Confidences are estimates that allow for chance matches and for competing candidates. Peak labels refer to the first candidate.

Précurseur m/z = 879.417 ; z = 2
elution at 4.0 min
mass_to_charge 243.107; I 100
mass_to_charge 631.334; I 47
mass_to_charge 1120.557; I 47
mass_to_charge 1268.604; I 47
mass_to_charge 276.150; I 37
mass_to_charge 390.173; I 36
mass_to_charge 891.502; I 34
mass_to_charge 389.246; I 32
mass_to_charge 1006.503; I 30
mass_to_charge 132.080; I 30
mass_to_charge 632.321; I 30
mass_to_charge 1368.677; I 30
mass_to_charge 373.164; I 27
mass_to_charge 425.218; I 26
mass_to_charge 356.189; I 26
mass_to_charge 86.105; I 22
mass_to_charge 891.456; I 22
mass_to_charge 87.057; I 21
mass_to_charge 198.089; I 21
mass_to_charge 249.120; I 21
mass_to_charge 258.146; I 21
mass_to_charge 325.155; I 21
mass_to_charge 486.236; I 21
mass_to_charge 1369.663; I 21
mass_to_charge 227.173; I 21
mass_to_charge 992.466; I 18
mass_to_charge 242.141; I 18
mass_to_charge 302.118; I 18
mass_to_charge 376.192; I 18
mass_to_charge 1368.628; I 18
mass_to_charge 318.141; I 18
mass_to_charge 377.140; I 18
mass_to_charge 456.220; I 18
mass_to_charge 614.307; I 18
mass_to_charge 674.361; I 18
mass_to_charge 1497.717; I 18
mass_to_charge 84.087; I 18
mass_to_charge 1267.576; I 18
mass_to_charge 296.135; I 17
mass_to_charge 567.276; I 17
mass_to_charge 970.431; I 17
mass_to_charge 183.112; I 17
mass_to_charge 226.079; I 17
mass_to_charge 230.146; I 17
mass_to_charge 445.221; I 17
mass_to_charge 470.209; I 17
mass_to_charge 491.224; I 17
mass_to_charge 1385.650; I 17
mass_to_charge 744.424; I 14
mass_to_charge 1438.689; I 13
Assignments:
226.079  b2-NH3
243.107  b2
249.120  int(FT)
258.146  y2-H2O
276.150  y2
356.189  int(LNQ)
389.246  y3
390.173  b3
491.224  b4
614.307  y5-NH3
631.334  y5
744.424  y6
891.502  y7
1006.503  y8
1120.557  y9
1368.677  y11
1497.717  y12-H2O
Candidate: (cam)-GQFTFNDFLNQIEK
Assignment confidence: 75%
Neutral mass: 1756.819 Da

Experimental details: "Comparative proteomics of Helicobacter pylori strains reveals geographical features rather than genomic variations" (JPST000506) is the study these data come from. The sample: organism: Helicobacter pylori. Protease used: trypsin.